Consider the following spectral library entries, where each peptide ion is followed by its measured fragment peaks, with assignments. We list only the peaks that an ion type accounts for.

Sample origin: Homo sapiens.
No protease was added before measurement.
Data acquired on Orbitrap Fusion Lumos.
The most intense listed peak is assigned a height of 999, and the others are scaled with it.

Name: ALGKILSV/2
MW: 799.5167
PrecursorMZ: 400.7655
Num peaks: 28
118.087 140 y1
157.134 999 a2
185.129 198 b2
187.108 31 y2-H2O
199.181 33 int(IL-CO)
201.124 33 int(LS)
205.119 218 y2
227.176 65 int(IL)
299.209 337 int(LGK)
314.208 23 int(ILS)
318.203 30 y3
355.272 30 int(KIL)
370.246 44 b4
412.293 458 int(LGKI)
413.277 19 y4-H2O
431.288 35 y4
442.304 19 int(KILS)
455.336 21 a5
465.320 61 b5-H2O
483.331 121 b5
559.383 37 y5
568.420 34 a6
596.415 93 b6
598.395 81 y6-H2O
616.405 839 y6
665.437 32 b7-H2O
683.448 81 b7
729.490 128 y7
Match confidence: 0.99

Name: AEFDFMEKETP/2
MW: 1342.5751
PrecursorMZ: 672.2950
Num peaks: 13
116.071 999 y1
120.081 501 immonium F
173.093 407 a2
201.088 596 b2
217.119 160 y2
463.185 142 b4
734.341 181 y6
996.438 260 y8
1109.464 117 b9-H2O
1127.475 743 b9
1210.510 256 b10-H2O
1228.524 952 b10
1343.584 476 precursor
Match confidence: 0.99

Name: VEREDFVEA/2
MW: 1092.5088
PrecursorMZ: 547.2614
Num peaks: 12
102.055 113 immonium E
120.081 108 immonium F
201.088 466 y2-H2O
201.124 42 a2
219.098 69 y2
229.119 58 b2
629.292 213 b5
748.366 167 a6
776.361 999 b6
847.434 439 a7
875.429 989 b7
1004.472 163 b8
Match confidence: 0.99

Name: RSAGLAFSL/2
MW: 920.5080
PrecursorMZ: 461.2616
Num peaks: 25
120.081 329 immonium F
132.102 205 y1
191.119 12 int(AF-CO)
201.124 59 y2-H2O
207.114 33 int(FS-CO)
217.098 19 int(FS-H2O)
219.114 10 int(AF)
219.135 438 y2
235.109 70 int(FS)
288.135 14 int(AFS-H2O)
306.146 13 int(AFS)
348.193 51 y3-H2O
366.204 26 y3
372.200 28 b4
419.230 12 y4-H2O
457.290 61 a5
485.285 229 b5
528.327 187 a6
539.296 14 b6-NH3
556.322 999 b6
675.396 577 a7
703.391 929 b7
762.429 157 a8
772.413 176 b8-H2O
790.424 416 b8
Match confidence: 0.90